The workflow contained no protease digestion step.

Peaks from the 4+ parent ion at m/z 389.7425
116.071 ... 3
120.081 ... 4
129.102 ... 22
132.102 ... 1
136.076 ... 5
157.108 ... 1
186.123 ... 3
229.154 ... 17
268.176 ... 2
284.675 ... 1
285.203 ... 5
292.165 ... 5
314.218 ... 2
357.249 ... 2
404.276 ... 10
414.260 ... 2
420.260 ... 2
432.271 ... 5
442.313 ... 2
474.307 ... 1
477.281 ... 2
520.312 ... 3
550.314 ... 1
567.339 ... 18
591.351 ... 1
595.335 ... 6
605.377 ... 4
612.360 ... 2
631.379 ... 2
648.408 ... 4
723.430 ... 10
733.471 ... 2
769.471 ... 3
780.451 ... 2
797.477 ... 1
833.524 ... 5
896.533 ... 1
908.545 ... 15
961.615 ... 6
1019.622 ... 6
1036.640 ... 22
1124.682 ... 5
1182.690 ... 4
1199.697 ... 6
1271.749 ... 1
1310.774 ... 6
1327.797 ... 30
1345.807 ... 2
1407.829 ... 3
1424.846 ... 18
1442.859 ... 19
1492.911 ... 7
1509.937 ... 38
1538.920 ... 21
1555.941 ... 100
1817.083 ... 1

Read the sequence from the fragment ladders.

Precursor: m/z 389.7425; charge: 4+; neutral mass: 1554.941 Da.

We read the y series from the C-terminus, starting from water plus a proton (19.018):
y1 132.102: +113.084 = L/I
y2 229.154: +97.052 = P
y3 357.249: +128.095 = K
y4 520.312: +163.063 = Y
y5 648.408: +128.096 = K
y7 833.524: +185.116 = possibly G + K (order not shown)
y8 961.615: +128.091 = K
y9 1124.682: +163.067 = Y
y10 1271.749: +147.067 = F
Delta mass, final y ion to intact peptide (MH+): 284.20 = possibly K + R (order not shown)

From a start of one proton (1.007), the b ions read from the N-terminal end:
b2 285.203: +284.196 = possibly K + R (order not shown)
b3 432.271: +147.068 = F
b4 595.335: +163.064 = Y
b5 723.430: +128.095 = K
b6 780.451: +57.021 = G
b7 908.545: +128.094 = K
b8 1036.640: +128.095 = K
b9 1199.697: +163.057 = Y
b10 1327.797: +128.100 = K
b11 1424.846: +97.049 = P
From the last b ion to the whole peptide (MH+, less water): 113.09 = L/I

That gives (284.196 Da)FYKGKKYKPL; these steps do not settle the rest. I and L are not distinguished.

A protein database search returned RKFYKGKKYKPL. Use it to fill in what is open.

284.196 = RK (calculated 284.196)
The peptide's calculated mass is 1554.940 Da.

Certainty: very strong, 99%
Fragment annotation: 132.102 (y1), 229.154 (y2), 357.249 (y3), 520.312 (y4), 648.408 (y5), 833.524 (y7), 961.615 (y8), 1124.682 (y9), 1271.749 (y10), 285.203 (b2), 432.271 (b3), 595.335 (b4), 723.430 (b5), 780.451 (b6), 908.545 (b7), 1036.640 (b8), 1199.697 (b9), 1327.797 (b10), 1424.846 (b11), 631.379 (y5-NH3), 268.176 (b2-NH3), 414.260 (b3-H2O), 1019.622 (b8-NH3), 591.351 (b9-H2O++), 1310.774 (b10-NH3), 1407.829 (b11-NH3), 404.276 (a3), 567.339 (a4), 1555.941 (parent), 186.123 (internal KG), 292.165 (internal YK), 314.218 (internal KGK), 420.260 (internal KKY), 442.313 (internal KGKK), 477.281 (internal YKGK), 120.081 (immonium F), 136.076 (immonium Y)